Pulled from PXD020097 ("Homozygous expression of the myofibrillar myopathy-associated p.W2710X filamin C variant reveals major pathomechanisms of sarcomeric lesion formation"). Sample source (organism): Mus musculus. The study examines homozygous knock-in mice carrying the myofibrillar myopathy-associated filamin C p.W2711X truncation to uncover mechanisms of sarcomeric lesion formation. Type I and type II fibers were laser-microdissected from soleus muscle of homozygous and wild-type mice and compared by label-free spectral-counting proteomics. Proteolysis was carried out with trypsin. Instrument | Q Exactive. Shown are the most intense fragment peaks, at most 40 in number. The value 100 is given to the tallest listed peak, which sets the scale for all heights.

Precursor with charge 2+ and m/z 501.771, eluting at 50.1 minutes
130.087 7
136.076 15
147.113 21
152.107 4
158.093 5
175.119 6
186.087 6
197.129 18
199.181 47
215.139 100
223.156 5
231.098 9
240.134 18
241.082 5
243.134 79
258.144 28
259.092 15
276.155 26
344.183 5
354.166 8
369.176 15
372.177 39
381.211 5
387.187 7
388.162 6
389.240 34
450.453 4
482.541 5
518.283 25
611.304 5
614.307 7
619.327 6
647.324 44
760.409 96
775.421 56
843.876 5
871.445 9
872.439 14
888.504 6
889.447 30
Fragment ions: y1-NH3 at 130.087, y1 at 147.113, a2 at 215.139, int. EE-CO at 231.098, int. EE-H2O at 241.082, b2 at 243.134, y2-H2O at 258.144, int. EE at 259.092, y2 at 276.155, int. EIE-H2O at 354.166, int. EIE at 372.177, y3 at 389.240, y4 at 518.283, b5 at 614.307, y5 at 647.324, y6 at 760.409, y7-H2O at 871.445, y7 at 889.447
Matches:
1. LEIEELEK | 99%
Molecular formula: C44H75N9O17
Calculated mass: 1001.5281 Da
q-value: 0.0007
Source protein: Titin (Ttn, A2ASS6)
Location: 9512-9519
Neutral mass: 1001.527 Da
Residues whose order the peaks leave open: none